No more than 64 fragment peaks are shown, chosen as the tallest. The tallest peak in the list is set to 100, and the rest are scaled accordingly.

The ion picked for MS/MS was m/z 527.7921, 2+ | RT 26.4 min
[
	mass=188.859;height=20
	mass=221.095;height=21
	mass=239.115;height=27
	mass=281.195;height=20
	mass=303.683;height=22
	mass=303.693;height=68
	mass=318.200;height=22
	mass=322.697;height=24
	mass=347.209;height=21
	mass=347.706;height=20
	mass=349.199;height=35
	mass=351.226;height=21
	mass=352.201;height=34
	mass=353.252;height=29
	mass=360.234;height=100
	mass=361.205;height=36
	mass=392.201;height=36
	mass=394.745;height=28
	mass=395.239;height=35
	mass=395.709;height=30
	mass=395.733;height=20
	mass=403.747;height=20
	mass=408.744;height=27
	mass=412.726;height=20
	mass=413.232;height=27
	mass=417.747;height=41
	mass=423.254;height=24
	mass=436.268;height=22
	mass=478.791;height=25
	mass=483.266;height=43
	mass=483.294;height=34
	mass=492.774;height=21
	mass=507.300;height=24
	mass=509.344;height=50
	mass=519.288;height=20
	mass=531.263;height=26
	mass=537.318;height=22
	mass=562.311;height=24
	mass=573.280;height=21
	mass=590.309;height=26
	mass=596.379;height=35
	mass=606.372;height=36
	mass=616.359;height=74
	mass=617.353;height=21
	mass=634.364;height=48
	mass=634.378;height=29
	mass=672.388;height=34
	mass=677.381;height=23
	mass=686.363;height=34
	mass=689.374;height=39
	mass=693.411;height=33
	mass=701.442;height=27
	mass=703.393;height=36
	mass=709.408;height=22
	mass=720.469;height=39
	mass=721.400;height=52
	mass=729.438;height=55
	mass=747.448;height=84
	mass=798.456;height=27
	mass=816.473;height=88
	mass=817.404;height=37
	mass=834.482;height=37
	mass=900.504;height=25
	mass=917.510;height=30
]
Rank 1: HTKPGLLSMA
Match probability: 99%
Formula: C46H79N13O13S
Theoretical neutral mass: 1053.5641 Da
Explained intensity: 33%
Bond coverage: 6 of 9
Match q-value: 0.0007
Specificity: one end was not made by the enzyme
Stretches of unproven order: K3-L6
Fragment assignments:
ion	m/z
y2	221.095
b2	239.115
b3-H2O	349.199
b8-H2O++	408.744
b8++	417.747
b9++	483.266
a6	606.372
b6-H2O	616.359
b6	634.364
b7-H2O	729.438
b7	747.448
y8-H2O	798.456
y8	816.473
b8	834.482
y9-NH3	900.504
y9	917.510

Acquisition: Source species: Adineta vaga. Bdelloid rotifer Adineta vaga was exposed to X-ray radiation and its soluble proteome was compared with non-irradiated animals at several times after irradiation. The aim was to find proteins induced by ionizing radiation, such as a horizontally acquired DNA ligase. Sample conditions: material: whole animal soluble protein extract. Digested with trypsin. Instrument | timsTOF Pro.